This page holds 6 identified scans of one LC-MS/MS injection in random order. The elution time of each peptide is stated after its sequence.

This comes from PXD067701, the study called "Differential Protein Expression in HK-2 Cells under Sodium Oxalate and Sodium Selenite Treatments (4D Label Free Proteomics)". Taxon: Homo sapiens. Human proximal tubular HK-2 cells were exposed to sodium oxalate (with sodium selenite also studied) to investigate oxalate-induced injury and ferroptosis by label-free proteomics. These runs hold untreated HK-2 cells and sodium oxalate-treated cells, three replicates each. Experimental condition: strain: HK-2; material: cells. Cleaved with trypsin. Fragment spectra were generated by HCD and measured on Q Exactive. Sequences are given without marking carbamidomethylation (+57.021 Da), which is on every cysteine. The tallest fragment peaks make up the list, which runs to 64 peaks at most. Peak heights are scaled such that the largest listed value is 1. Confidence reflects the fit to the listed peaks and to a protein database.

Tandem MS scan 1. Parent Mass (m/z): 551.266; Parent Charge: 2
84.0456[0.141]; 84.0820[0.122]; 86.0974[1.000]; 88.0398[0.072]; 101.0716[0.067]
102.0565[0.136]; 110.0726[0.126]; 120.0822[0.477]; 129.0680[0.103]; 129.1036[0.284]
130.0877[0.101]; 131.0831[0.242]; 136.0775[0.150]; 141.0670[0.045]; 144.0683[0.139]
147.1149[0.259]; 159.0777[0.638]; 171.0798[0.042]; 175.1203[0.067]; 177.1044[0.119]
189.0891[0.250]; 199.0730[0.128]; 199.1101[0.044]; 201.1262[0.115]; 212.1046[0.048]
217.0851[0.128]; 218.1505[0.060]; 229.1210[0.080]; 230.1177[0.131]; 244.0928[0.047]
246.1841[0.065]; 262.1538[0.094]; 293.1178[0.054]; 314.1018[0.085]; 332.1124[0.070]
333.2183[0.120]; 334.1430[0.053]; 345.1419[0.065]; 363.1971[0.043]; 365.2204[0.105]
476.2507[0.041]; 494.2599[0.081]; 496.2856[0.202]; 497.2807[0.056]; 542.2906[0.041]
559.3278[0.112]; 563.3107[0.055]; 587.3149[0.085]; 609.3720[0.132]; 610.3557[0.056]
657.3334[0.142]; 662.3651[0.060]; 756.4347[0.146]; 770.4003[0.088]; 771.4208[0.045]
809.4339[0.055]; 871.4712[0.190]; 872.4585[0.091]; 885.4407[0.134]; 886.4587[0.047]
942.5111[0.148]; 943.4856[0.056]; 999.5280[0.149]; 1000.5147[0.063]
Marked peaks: {"y1": 147.1149, "y2": 218.1505, "y3": 365.2204, "y4": 494.2599, "y5": 657.3334, "y6": 770.4003, "y7": 885.4407, "b2": 217.0851, "b3": 332.1124, "y1-H2O": 129.1036, "y1-NH3": 130.0877, "y2-NH3": 201.1262, "y4-H2O": 476.2507, "b2-H2O": 199.0730, "b3-H2O": 314.1018, "a1": 88.0398, "a2": 189.0891, "int(DL)": 229.1210, "imm(E-H2O)": 84.0456, "imm(K-NH3)": 84.0820, "imm(L/I)": 86.0974, "imm(E)": 102.0565, "imm(F)": 120.0822, "imm(Y)": 136.0775}
Call: DTDLYEFAK
ID confidence: very high, 99%
Retention time: 40.0 min

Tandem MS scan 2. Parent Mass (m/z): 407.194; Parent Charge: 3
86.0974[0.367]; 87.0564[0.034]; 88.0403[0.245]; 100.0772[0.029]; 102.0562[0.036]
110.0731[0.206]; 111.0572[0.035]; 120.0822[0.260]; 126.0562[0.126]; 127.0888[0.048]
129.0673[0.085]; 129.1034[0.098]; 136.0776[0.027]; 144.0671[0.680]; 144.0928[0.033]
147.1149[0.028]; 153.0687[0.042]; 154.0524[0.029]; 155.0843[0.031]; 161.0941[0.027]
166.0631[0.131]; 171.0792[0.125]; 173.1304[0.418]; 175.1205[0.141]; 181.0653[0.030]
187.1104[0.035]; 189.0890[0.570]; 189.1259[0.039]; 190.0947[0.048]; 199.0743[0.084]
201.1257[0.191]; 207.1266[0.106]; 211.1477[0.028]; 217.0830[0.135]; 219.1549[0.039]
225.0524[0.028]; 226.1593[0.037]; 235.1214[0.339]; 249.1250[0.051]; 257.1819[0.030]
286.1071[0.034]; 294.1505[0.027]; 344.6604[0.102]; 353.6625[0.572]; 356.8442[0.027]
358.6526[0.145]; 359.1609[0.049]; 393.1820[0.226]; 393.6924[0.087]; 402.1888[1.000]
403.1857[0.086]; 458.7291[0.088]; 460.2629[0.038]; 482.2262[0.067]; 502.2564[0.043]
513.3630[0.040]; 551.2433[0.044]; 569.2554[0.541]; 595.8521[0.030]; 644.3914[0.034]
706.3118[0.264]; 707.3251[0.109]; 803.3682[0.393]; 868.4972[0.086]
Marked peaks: {"y1": 175.1205, "y3": 482.2262, "y4": 569.2554, "y5": 706.3118, "y5^2+": 353.6625, "y6": 803.3682, "y6^2+": 402.1888, "y7^2+": 458.7291, "y8^2+": 502.2564, "b2": 217.0830, "y4-H2O": 551.2433, "y5-H2O^2+": 344.6604, "y6-H2O^2+": 393.1820, "b2-H2O": 199.0743, "b3-H2O": 286.1071, "a1": 88.0403, "a2": 189.0890, "int(SL-CO)": 173.1304, "int(SL)": 201.1257, "int(PH-CO)": 207.1266, "int(LP)": 211.1477, "int(PH)": 235.1214, "imm(L/I)": 86.0974, "imm(H)": 110.0731, "imm(F)": 120.0822, "a2 13C": 190.0947}
Call: DTSLPHSCFR
ID confidence: very high, 99%
Retention time: 19.5 min

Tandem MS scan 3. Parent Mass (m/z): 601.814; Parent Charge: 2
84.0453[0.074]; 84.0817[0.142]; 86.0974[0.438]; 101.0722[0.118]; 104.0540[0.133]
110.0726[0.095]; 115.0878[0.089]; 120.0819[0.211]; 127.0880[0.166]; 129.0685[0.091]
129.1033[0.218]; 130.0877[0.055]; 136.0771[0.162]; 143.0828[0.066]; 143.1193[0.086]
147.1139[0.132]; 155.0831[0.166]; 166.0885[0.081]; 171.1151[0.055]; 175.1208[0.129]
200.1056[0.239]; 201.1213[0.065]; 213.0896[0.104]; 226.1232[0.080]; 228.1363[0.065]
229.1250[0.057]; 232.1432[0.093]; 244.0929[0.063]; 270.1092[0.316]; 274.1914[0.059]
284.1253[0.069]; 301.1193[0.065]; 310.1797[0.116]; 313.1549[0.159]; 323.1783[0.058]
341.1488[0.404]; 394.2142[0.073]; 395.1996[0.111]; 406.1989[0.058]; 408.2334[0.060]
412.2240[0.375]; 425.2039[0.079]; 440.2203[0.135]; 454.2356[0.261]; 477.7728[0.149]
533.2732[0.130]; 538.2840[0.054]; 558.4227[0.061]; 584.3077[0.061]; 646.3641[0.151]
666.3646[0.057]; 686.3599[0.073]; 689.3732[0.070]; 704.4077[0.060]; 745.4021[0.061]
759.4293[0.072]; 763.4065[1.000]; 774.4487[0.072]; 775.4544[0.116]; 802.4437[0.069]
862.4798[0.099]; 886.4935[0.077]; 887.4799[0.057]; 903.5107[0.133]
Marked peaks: {"y1": 147.1139, "y2": 310.1797, "y3": 425.2039, "y4": 538.2840, "y6": 666.3646, "y7": 763.4065, "y8": 862.4798, "b2": 155.0831, "b3": 270.1092, "b4": 341.1488, "b5": 440.2203, "y1-H2O": 129.1033, "y1-NH3": 130.0877, "y7-H2O": 745.4021, "a2": 127.0880, "a4": 313.1549, "a5": 412.2240, "int(PGA)": 226.1232, "int(PDA)": 284.1253, "int(PGALD)": 454.2356, "imm(K-NH3)": 84.0817, "imm(L/I)": 86.0974, "imm(Y)": 136.0771}
Call: GPDAVPGALDYK
ID confidence: very high, 99%
Retention time: 28.3 min

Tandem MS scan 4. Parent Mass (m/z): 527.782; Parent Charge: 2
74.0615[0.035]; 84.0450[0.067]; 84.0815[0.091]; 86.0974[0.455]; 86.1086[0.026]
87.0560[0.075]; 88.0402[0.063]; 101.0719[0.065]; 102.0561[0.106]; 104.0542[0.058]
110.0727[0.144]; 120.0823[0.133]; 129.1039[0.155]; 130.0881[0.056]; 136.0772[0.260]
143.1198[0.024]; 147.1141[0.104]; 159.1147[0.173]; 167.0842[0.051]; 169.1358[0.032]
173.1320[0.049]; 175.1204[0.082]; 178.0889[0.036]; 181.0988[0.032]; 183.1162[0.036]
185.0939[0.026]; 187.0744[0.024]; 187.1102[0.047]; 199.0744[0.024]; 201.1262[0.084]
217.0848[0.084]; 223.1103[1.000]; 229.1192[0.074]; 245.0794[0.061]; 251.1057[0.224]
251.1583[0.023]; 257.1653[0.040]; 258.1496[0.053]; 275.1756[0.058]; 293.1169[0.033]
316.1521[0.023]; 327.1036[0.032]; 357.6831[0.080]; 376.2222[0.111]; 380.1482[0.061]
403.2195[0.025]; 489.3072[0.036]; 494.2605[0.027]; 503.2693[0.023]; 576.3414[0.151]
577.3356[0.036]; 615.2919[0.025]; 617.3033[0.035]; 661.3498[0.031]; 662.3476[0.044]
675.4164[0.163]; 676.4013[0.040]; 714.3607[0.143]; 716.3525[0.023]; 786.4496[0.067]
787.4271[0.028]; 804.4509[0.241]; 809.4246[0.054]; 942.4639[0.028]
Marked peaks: {"y1": 147.1141, "y2": 275.1756, "y3": 376.2222, "y4": 489.3072, "y5": 576.3414, "y6": 675.4164, "y7": 804.4509, "b2": 251.1057, "b3": 380.1482, "y1-H2O": 129.1039, "y1-NH3": 130.0881, "y2-H2O": 257.1653, "y2-NH3": 258.1496, "y7-H2O": 786.4496, "y7-NH3": 787.4271, "a2": 223.1103, "int(VS-CO)": 159.1147, "int(SL-CO)": 173.1320, "int(SL-H2O)": 183.1162, "int(VS)": 187.1102, "int(SL)": 201.1262, "int(EV)": 229.1192, "int(YE)": 293.1169, "int(EVS)": 316.1521, "imm(T)": 74.0615, "imm(E-H2O)": 84.0450, "imm(K-NH3)": 84.0815, "imm(L/I)": 86.0974, "imm(Q)": 101.0719, "imm(E)": 102.0561, "imm(Y)": 136.0772}
Call: SYEVSLTQK
ID confidence: very high, 99%
Retention time: 21.2 min

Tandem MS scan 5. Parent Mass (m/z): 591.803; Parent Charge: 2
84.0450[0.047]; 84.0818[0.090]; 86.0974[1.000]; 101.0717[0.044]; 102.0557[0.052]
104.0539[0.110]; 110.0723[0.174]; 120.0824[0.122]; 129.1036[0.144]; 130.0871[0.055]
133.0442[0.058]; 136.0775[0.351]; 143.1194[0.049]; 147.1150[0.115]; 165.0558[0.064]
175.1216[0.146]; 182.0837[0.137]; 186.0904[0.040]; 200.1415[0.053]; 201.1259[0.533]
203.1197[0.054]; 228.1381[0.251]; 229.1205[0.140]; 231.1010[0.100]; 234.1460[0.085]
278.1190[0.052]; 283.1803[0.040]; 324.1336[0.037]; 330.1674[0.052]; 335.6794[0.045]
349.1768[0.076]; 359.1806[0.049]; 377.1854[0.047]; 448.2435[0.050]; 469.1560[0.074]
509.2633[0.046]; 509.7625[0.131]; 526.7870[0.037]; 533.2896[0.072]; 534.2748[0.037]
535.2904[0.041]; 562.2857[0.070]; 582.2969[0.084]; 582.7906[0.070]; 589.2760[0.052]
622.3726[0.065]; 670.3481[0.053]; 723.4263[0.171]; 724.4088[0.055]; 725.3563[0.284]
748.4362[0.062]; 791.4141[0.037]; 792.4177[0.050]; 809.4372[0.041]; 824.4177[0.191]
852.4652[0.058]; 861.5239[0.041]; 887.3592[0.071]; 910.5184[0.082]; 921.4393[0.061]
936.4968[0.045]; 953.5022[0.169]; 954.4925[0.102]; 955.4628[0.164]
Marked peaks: {"y1": 147.1150, "y2": 234.1460, "y3": 349.1768, "y4": 448.2435, "y5": 562.2857, "y6": 725.3563, "y7": 824.4177, "y8": 955.4628, "b3": 228.1381, "b4": 359.1806, "y1-H2O": 129.1036, "y1-NH3": 130.0871, "a3": 200.1415, "parent-H2O^2+": 582.7906, "int(YN)": 278.1190, "int(VYN)": 377.1854, "imm(K-NH3)": 84.0818, "imm(L/I)": 86.0974, "imm(M)": 104.0539, "imm(Y)": 136.0775}
Call: GGIMVYNVDSK
ID confidence: very high, 99%
Retention time: 30.1 min

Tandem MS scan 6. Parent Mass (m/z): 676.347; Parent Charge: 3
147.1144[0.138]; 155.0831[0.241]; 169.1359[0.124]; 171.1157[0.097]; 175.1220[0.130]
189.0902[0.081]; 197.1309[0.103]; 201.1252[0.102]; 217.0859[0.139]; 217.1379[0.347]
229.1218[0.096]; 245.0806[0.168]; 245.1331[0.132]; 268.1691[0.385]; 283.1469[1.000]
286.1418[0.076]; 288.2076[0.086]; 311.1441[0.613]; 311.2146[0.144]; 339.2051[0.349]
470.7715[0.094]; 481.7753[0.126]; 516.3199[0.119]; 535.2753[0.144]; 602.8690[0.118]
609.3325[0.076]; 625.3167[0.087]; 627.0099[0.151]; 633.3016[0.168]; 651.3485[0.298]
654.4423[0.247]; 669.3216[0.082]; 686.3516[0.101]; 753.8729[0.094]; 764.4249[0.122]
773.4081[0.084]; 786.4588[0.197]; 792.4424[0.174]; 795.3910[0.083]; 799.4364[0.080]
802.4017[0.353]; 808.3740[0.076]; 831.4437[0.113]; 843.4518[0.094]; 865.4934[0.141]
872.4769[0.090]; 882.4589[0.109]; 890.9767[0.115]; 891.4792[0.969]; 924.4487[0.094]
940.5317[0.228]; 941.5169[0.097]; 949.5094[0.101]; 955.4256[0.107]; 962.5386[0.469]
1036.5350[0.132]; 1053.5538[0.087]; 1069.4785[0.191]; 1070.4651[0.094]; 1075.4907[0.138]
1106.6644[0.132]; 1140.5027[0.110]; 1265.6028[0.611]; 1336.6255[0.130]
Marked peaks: {"y1": 147.1144, "y6": 808.3740, "y7": 955.4256, "y8": 1069.4785, "y10": 1265.6028, "y10^2+": 633.3016, "y11": 1336.6255, "y13^2+": 753.8729, "y14^2+": 802.4017, "b2": 311.1441, "b9-H2O": 940.5317, "a2": 283.1469, "int(LPG)": 268.1691, "int(PGLA)": 339.2051}
Call: FYLPGLAPVNFCDEEKK
ID confidence: very high, 99%
Retention time: 98.6 min